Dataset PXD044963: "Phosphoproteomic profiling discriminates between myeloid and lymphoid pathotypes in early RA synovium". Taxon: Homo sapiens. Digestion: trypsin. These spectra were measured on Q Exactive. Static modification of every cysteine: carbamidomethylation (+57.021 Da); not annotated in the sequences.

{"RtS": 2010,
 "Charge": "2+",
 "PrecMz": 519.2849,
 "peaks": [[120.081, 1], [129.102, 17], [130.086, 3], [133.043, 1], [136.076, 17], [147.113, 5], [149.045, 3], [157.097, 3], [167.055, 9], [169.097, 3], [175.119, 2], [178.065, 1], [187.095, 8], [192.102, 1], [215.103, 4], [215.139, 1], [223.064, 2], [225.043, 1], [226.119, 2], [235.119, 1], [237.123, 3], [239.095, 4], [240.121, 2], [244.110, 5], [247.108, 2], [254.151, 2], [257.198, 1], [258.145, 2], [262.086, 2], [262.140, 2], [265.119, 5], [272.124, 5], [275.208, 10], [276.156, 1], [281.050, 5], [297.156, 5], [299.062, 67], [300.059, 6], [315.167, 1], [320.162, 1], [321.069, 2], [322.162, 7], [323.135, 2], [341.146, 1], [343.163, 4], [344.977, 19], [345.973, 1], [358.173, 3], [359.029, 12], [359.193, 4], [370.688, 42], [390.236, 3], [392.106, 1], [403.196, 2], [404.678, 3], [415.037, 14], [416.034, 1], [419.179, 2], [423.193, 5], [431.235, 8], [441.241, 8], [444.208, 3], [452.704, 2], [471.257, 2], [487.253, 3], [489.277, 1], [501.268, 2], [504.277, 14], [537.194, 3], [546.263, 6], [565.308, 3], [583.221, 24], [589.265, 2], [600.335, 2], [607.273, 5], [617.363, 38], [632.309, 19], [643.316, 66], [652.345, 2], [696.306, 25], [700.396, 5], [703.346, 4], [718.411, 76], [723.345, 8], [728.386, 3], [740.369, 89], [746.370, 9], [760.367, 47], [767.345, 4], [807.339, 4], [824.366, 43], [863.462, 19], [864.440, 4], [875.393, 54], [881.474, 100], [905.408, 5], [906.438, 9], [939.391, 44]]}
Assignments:
* 881.47 = y7
* 718.41 = y6
* 617.36 = y5
* 863.46 = y7-H2O
* 129.10 = a2
* 136.08 = imm Y
* 504.28 = y4
* 275.21 = y2
* 441.24 = y7++
* 700.40 = y6-H2O
* 147.11 = y1
* 343.16 = internal-LND
* 864.44 = y7-NH3
* 390.24 = y3
* 444.21 = internal-TLND
* 487.25 = y4-NH3
* 157.10 = b2
* 358.17 = internal-NDK
* 130.09 = y1-NH3
* 471.26 = internal-LNDK
* 600.34 = y5-NH3
* 403.20 = b4-H2O
* 320.16 = b3
* 257.20 = y2-H2O
Proposed peptide: GVYTLNDKK
Match confidence: 99%
Modified residues: none
Chemical formula: C46H76N12O15
Specificity: one end was not made by the enzyme